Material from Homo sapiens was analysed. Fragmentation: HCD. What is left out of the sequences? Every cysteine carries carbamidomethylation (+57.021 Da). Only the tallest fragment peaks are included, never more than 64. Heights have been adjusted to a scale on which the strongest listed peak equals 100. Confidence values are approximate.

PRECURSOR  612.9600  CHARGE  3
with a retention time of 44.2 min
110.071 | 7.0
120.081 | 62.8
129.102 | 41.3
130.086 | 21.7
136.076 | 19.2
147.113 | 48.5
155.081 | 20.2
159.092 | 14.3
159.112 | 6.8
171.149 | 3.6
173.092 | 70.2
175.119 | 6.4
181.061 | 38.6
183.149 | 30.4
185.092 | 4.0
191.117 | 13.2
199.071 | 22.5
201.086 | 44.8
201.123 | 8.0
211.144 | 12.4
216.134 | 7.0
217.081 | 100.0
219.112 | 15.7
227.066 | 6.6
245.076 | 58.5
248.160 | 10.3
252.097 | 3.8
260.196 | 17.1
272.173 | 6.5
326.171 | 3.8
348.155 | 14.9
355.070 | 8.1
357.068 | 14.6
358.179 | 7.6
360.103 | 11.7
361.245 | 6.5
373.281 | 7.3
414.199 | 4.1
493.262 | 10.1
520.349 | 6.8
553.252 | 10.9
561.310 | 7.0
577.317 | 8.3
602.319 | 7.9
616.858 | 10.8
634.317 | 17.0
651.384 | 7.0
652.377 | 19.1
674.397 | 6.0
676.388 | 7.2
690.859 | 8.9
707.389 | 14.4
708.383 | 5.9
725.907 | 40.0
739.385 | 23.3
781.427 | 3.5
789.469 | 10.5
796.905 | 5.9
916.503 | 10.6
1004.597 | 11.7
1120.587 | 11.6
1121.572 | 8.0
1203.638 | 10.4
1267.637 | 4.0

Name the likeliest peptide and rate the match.
DEDPIM[Oxidation]GFHQMFLLK
Estimated probability: 99%

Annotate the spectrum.
110.07  immonium H
120.08  immonium F
129.10  y1-H2O
130.09  y1-NH3
147.11  y1
183.15  int(PI-CO)
211.14  int(PI)
217.08  a2
227.07  b2-H2O
245.08  b2
260.20  y2
326.17  int(DPI)
358.18  int(PIM[Oxidation])
360.10  b3
373.28  y3
493.26  y12+++
520.35  y4
602.32  y10-CH4SO++
634.32  y10++
651.38  y5
690.86  y11++
707.39  y12-CH4SO++
739.39  y12++
796.91  y13++
916.50  y7
1120.59  y9
1203.64  y10-CH4SO
1267.64  y10